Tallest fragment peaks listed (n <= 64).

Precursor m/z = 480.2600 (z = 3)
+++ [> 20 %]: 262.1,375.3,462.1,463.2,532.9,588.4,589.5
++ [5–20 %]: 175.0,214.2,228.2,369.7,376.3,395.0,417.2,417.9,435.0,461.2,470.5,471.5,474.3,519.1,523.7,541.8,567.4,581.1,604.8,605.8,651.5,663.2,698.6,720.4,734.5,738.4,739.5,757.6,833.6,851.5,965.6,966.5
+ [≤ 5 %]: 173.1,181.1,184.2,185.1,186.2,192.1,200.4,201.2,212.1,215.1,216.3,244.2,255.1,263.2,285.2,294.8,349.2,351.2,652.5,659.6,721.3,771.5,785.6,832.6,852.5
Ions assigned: 244.2 y2-H2O; 262.1 y2; 294.8 y5++; 351.2 y6++; 369.7 b7++; 375.3 y3; 376.3 y3 isotope; 395.0 y7++; 417.2 b8-H2O++; 474.3 y4; 532.9 b10++; 588.4 y5; 651.5 b6; 652.5 b6 isotope; 720.4 b7-H2O; 721.3 b7-H2O isotope; 738.4 b7; 739.5 b7 isotope; 851.5 b8; 852.5 b8 isotope; 965.6 b9
Sequence: DHLADVSLNVISR
Probability correct: 0.99
Chemical formula: C61H103N19O21
Calculated monoisotopic mass: 1437.7576 Da
Error: +0.4 ppm
Residues the ladder does not order: D1-V6, S12-R13

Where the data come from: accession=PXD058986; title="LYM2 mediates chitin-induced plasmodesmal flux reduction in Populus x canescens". The sample material stems from Populus tremula x Populus alba. The study asks whether poplar LYM2 paralogs and PcLYM2-2 splice variants are made as proteins and bind chitin. Leaf protein extracts of soil-grown grey poplar were enriched on chitin magnetic beads, and the pull-downs were separated by SDS-PAGE, digested in-gel and analysed by LC-MS/MS; there is no control group. Recorded for this sample: strain: INRA 717-1B4; material: leaf; extract: chitin bead affinity pull-down, SDS-PAGE gel slice in-gel tryptic digest. Proteins were proteolysed with trypsin. Instrument of acquisition: LTQ Orbitrap Velos. Low-resolution MS/MS; allow 0.5 m/z on fragment masses.